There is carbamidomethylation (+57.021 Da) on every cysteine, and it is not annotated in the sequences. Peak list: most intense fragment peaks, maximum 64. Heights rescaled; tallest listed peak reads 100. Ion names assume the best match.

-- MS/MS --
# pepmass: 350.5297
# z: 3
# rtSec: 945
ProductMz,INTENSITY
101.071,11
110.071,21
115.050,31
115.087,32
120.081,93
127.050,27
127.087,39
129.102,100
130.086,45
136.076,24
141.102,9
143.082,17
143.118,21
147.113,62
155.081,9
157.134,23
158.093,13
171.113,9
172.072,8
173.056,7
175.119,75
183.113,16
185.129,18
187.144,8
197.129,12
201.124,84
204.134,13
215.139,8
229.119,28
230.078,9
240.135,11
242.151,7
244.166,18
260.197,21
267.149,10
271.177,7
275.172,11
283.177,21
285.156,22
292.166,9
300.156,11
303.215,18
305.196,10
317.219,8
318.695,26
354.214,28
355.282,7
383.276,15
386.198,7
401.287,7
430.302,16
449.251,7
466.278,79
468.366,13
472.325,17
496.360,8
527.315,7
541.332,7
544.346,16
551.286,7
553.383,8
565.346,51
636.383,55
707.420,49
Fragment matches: 175.119 y1, 303.215 y2, 466.278 y3, 565.346 y4, 283.177 y4++, 636.383 y5, 318.695 y5++, 707.420 y6, 354.214 y6++, 115.050 b2, 230.078 b3, 158.093 y1-NH3, 449.251 y3-NH3, 242.151 internal AAV, 300.156 internal DLA, 136.076 immonium Y
First choice: GGDLAAVYKR (confident)
Mods: none
Elemental formula: C46H76N14O14
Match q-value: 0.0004

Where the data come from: Proteins were proteolysed with trypsin. Run on LTQ Orbitrap Velos, fragmented with HCD.